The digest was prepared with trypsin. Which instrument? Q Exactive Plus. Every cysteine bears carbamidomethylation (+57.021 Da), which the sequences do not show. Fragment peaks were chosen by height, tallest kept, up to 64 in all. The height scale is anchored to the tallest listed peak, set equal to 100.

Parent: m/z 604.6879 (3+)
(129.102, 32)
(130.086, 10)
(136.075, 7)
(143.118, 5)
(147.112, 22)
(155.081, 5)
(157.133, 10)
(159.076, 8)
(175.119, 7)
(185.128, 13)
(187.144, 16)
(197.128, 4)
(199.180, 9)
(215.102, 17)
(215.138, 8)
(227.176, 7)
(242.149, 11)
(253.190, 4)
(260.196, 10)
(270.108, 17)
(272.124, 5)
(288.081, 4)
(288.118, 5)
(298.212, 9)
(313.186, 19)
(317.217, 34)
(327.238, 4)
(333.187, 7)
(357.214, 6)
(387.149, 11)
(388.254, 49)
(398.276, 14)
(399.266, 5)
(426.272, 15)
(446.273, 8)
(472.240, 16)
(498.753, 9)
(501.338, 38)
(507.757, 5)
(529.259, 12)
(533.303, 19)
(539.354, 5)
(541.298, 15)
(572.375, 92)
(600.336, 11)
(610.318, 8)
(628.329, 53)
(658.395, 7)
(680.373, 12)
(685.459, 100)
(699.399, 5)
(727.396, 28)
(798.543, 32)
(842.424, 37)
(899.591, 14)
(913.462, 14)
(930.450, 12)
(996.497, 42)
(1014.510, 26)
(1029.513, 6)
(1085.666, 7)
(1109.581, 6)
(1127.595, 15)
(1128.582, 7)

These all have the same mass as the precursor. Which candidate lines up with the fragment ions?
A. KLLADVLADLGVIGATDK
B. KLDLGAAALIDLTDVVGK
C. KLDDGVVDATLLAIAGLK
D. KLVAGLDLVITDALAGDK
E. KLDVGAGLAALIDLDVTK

C - KLDDGVVDATLLAIAGLK.

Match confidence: 99%
Fragment ions: 129.102 (y(1)-H2O), 130.086 (y(1)-NH3), 147.112 (y(1)), 157.133 (internal-LA-CO), 185.128 (internal-LA), 187.144 (internal-TL-CO), 197.128 (internal-TL-H2O), 199.180 (internal-LL-CO), 215.102 (internal-VD), 215.138 (internal-TL), 227.176 (internal-LL), 242.149 (internal-IAG), 260.196 (y(2)), 270.108 (internal-DAT-H2O), 272.124 (internal-DGV), 288.081 (internal-DDG), 288.118 (internal-DAT), 298.212 (internal-LLA), 313.186 (internal-AIAG), 317.217 (y(3)), 357.214 (b(3)), 387.149 (internal-DDGV), 388.254 (y(4)), 472.240 (b(4)), 498.753 (b(10)-H2O^2), 501.338 (y(5)), 507.757 (b(10)^2), 529.259 (b(5)), 572.375 (y(6)), 600.336 (a(6)), 610.318 (b(6)-H2O), 628.329 (b(6)), 685.459 (y(7)), 699.399 (a(7)), 727.396 (b(7)), 798.543 (y(8)), 842.424 (b(8)), 899.591 (y(9)), 913.462 (b(9)), 996.497 (b(10)-H2O), 1014.510 (b(10)), 1109.581 (b(11)-H2O), 1127.595 (b(11))